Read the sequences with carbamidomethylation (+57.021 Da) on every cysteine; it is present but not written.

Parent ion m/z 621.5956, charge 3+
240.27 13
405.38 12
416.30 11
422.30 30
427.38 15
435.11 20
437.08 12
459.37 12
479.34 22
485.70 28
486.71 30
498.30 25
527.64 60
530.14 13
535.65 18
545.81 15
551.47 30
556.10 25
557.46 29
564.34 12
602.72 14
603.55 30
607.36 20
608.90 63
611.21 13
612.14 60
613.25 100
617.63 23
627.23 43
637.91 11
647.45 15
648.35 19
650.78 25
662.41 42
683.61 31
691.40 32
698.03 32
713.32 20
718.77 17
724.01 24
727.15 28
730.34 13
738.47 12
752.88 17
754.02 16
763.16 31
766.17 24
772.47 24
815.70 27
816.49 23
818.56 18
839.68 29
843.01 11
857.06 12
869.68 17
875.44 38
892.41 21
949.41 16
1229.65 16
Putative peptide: (+42.01)-AAQNLAPALS(+79.97)T(+79.97)GEDFR 0.98
Formula: C73H117N21O32P2 | Monoisotopic mass: 1861.7649 Da | Backbone bonds with an ion: 7 of 15 | Neutral mass: 1861.765 Da | Order taken from the database: A2-N4, P7-L9, T11-E13, D14-R16
Marked peaks:
240.27 13 none
405.38 12 none
416.30 11 none
422.30 30 none
427.38 15 b4+
435.11 20 none
437.08 12 y3+
459.37 12 none
479.34 22 none
485.70 28 none
486.71 30 none
498.30 25 none
527.64 60 none
530.14 13 b10++
535.65 18 none
545.81 15 none
551.47 30 none
556.10 25 none
557.46 29 none
564.34 12 none
602.72 14 none
603.55 30 none
607.36 20 none
608.90 63 none
611.21 13 b6+
612.14 60 none
613.25 100 y11-H3PO4++
617.63 23 none
627.23 43 y10++
637.91 11 none
647.45 15 none
648.35 19 none
650.78 25 none
662.41 42 y11++
683.61 31 none
691.40 32 b7-NH3+
698.03 32 none
713.32 20 none
718.77 17 y12++
724.01 24 none
727.15 28 none
730.34 13 none
738.47 12 none
752.88 17 none
754.02 16 none
763.16 31 none
766.17 24 none
772.47 24 none
815.70 27 none
816.49 23 none
818.56 18 none
839.68 29 none
843.01 11 none
857.06 12 none
869.68 17 none
875.44 38 y15++
892.41 21 b9+
949.41 16 none
1229.65 16 none

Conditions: Recorded for this sample: organism: Chlamydomonas reinhardtii; material: cells; medium: photoautotrophic, nitrogen-deficient, air with 5% CO2. Protease: trypsin. Spectrometer: LTQ Orbitrap. Fragment tolerance: 0.5 m/z.